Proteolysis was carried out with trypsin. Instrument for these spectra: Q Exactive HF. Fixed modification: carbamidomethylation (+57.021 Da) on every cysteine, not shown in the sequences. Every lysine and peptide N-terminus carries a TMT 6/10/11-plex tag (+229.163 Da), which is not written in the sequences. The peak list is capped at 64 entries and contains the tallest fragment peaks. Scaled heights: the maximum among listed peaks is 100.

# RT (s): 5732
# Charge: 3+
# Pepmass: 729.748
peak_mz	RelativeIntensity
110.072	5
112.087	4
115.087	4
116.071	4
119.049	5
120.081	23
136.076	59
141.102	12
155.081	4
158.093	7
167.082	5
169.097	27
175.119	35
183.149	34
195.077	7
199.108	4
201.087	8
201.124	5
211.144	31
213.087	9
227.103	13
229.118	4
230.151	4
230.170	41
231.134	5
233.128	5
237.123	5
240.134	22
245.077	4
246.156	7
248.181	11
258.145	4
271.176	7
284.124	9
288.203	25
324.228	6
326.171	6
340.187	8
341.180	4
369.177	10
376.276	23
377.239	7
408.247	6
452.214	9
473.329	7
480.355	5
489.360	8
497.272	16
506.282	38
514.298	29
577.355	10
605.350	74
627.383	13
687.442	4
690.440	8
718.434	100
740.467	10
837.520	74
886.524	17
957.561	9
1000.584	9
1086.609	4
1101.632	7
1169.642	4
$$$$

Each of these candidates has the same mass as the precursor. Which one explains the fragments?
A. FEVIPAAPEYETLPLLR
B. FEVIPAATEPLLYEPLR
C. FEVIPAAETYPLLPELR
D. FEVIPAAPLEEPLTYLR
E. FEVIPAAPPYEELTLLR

C, that is, FEVIPAAETYPLLPELR. Matched b and y ions by option: 8 for A, 10 for B, 15 for C, 8 for D and 8 for E.

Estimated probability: 0.99
Interpreted peaks: immonium R-NH3 at 112.087, immonium F at 120.081, immonium Y at 136.076, internal PA-CO at 141.102, y1-NH3 at 158.093, internal PA at 169.097, y1 at 175.119, internal IP-CO at 183.149, internal PE-CO at 199.108, internal AE at 201.087, internal EV-CO at 201.124, internal IP at 211.144, internal PE at 227.103, internal EV at 229.118, tag ion at 230.170, internal PAA at 240.134, y2-NH3 at 271.176, y2 at 288.203, internal PLL at 324.228, internal LPE at 340.187, internal PAAE at 369.177, b1 at 377.239, y4-NH3 at 497.272, b2 at 506.282, y4 at 514.298, a3 at 577.355, b3 at 605.350, y5 at 627.383, a4 at 690.440, b4 at 718.434, y6 at 740.467, y7 at 837.520, b6 at 886.524, b7 at 957.561, y8 at 1000.584, b8 at 1086.609, y9 at 1101.632, b9-H2O at 1169.642